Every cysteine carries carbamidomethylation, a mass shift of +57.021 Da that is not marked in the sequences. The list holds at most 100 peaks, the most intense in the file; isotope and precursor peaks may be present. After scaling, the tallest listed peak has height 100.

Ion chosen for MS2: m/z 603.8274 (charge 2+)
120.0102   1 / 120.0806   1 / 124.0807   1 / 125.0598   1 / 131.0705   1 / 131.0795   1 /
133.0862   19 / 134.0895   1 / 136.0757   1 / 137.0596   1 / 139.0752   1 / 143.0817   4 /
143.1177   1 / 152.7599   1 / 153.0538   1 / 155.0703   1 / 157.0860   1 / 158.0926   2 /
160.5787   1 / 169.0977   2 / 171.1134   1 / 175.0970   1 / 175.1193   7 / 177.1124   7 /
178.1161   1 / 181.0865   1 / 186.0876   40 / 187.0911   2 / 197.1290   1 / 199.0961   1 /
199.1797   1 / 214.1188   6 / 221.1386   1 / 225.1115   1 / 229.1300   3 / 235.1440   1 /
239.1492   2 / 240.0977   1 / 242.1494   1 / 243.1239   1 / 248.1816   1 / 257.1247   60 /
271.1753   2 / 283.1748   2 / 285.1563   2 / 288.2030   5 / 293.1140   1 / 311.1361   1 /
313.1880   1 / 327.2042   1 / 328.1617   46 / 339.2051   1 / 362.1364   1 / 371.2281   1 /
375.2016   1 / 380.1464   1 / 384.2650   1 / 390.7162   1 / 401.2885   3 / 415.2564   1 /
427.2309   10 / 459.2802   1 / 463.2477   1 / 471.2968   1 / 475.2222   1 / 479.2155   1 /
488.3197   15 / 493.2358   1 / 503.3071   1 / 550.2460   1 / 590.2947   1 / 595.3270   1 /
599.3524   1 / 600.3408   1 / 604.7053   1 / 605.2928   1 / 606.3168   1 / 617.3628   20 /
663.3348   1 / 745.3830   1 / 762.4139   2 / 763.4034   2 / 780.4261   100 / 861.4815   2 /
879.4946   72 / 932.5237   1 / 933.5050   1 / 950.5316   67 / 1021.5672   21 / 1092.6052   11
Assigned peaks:
y1: 175.12
y2: 288.20
y3: 401.29
y4: 488.32
y5: 617.36
y6: 780.43
y6++: 390.72
y7: 879.49
y8: 950.53
y9: 1021.57
y10: 1092.61
b2: 186.09
b3: 257.12
b4: 328.16
b5: 427.23
b6: 590.29
y2-NH3: 271.18
y3-NH3: 384.27
y4-NH3: 471.30
y5-H2O: 599.35
y5-NH3: 600.34
y6-H2O: 762.41
y6-NH3: 763.40
y7-H2O: 861.48
y8-H2O: 932.52
y8-NH3: 933.51
a2: 158.09
a3: 229.13
AA internal: 143.08
AV-CO internal: 143.12
AV internal: 171.11
AAA internal: 214.12
AAV internal: 242.15
YE internal: 293.11
AAAV internal: 313.19
YES-H2O internal: 362.14
YES internal: 380.15
VYES internal: 479.22
Y immonium: 136.08
b2 isotope: 187.09
Ranked matches: {"(+43.01)-AAAAVYESLLR": "90%"}
PTMs: carbamylation on the N-terminus
Formula: C53H87N15O17
Mass error: -0.2 ppm
Matched intensity: 90%
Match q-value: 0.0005
Precursor neutral mass: 1205.640 Da
Order not fixed by the main ion series: none

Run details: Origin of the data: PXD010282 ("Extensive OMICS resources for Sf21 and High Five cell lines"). The study's record names Spodoptera frugiperda and Trichoplusia ni. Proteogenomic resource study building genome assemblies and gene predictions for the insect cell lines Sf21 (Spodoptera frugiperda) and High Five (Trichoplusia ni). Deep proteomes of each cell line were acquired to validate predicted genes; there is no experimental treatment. The digesting enzyme was trypsin. Where isotope peaks gave a fragment's charge, it was converted to its singly charged m/z.